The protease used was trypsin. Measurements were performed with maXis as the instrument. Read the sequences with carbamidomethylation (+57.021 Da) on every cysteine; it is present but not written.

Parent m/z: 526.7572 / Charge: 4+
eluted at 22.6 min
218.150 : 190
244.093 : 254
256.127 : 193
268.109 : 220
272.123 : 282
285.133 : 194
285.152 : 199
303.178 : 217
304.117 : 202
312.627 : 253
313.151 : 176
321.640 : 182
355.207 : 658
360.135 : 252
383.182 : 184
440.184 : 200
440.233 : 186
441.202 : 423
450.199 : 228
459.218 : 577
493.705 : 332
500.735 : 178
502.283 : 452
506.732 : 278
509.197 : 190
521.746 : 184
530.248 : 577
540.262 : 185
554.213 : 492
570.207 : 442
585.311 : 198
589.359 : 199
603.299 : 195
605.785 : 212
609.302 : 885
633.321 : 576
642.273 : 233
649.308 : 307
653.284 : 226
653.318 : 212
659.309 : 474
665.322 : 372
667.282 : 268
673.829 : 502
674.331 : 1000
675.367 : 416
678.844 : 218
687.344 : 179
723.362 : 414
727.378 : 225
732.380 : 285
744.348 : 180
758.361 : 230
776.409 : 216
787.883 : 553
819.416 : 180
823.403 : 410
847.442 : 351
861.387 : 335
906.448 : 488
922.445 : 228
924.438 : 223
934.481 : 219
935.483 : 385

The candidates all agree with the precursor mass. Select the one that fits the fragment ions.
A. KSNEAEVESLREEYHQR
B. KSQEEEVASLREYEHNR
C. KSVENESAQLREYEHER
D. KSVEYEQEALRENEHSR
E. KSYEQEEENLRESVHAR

Candidate A.

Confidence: confident
Fragment ions: 303.178 = y(2); 313.151 = b(3)-NH3; 321.640 = b(6)-NH3++; 440.233 = y(3); 441.202 = b(4)-H2O; 459.218 = b(4); 500.735 = y(7)-NH3++; 530.248 = b(5); 603.299 = y(4); 609.302 = y(9)++; 642.273 = b(6)-NH3; 659.309 = b(6); 665.322 = y(10)-NH3++; 673.829 = y(10)++; 723.362 = y(11)++; 758.361 = b(7); 787.883 = y(12)++; 823.403 = y(13)++; 861.387 = y(6)
Probably mixed in: GHMNNVSSVM(+15.99)FHAK, charge 3, m/z 525.58; its peaks: 218.150 = y(2); 355.207 = y(3); 554.213 = b(5); 653.284 = b(6); 922.445 = y(8)